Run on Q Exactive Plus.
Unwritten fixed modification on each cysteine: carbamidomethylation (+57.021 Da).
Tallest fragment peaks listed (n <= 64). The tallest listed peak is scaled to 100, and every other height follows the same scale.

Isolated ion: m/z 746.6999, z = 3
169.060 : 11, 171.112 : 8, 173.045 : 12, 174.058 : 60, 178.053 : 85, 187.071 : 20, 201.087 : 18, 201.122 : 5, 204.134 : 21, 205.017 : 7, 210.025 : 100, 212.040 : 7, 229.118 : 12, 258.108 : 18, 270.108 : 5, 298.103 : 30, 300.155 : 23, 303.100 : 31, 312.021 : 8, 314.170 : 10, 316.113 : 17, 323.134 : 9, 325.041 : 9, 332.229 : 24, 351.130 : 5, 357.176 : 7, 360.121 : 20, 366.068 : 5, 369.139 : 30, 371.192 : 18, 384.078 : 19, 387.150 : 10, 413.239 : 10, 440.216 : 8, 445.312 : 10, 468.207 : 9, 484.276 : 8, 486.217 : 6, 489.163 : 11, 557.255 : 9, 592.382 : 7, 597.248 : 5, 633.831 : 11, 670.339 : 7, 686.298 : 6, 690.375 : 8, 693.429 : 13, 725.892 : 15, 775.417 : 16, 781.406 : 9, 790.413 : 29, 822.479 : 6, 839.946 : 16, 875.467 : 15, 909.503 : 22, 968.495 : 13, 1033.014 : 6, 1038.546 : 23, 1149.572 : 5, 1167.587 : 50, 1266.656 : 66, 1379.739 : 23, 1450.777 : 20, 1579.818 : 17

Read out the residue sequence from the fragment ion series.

Precursor m/z 746.6999, charge 3+, neutral mass 2237.078 Da.

y ladder (C-terminus first), start = water + proton (19.018):
y2 204.134: +185.116 = a mass that would fit G + K
y3 332.229: +128.095 = K
y4 445.312: +113.083 = L/I
y5 592.382: +147.070 = F
y6 693.429: +101.047 = T
y8 909.503: +216.074 = a mass that would fit D + T, or E + S
y9 1038.546: +129.043 = E
y10 1167.587: +129.041 = E
y11 1266.656: +99.069 = V
y12 1379.739: +113.083 = L/I
y13 1450.777: +71.038 = A
y14 1579.818: +129.041 = E
Beyond the last y ion, up to the whole peptide (MH+): 658.27 = residues not identified by this step

Reading from the N-terminal end, the b series starts at a proton (1.007):
b1 174.058: +173.051 = M with the terminal +42.01
b2 303.100: +129.042 = E
b3 360.121: +57.021 = G
b4 489.163: +129.042 = E

Between the cleavages of b 489.163 and y 1579.818, by the precursor mass: 170.11 = a mass that would fit A + V, or G + L/I

Putting the steps together: [+42.0106]-MEGE<gap 170.11>EALVEE<gap 216.074>TFLK<gap 185.116>. This is not a full sequence. L = Leu or Ile.

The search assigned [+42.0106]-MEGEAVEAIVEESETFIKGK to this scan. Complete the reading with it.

- AV: calculated 170.106, observed 170.11
- SE: calculated 216.075, observed 216.074
- GK: calculated 185.116, observed 185.116
Peptide mass: 2237.077 Da (calculated).

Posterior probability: 99%
Identified fragments: 169.060 is internal EG-H2O, 171.112 is internal AV, 174.058 is b_1, 187.071 is internal EG, 201.087 is internal EA, 201.122 is internal VE-CO, 204.134 is y_2, 229.118 is internal VE, 258.108 is internal GEA, 298.103 is internal EGE-H2O, 300.155 is internal EAV, 303.100 is b_2, 314.170 is internal EAI, 316.113 is internal EGE, 332.229 is y_3, 357.176 is internal GEAV, 360.121 is b_3, 371.192 is internal AVEA, 387.150 is internal EGEA, 413.239 is internal VEAI, 445.312 is y_4, 489.163 is b_4, 592.382 is y_5, 633.831 is y_11 2+, 690.375 is y_12 2+, 693.429 is y_6, 725.892 is y_13 2+, 781.406 is y_14-H2O 2+, 790.413 is y_14 2+, 839.946 is y_15 2+, 875.467 is y_16 2+, 909.503 is y_8, 968.495 is y_18 2+, 1033.014 is y_19 2+, 1038.546 is y_9, 1149.572 is y_10-H2O, 1167.587 is y_10, 1266.656 is y_11, 1379.739 is y_12, 1450.777 is y_13, 1579.818 is y_14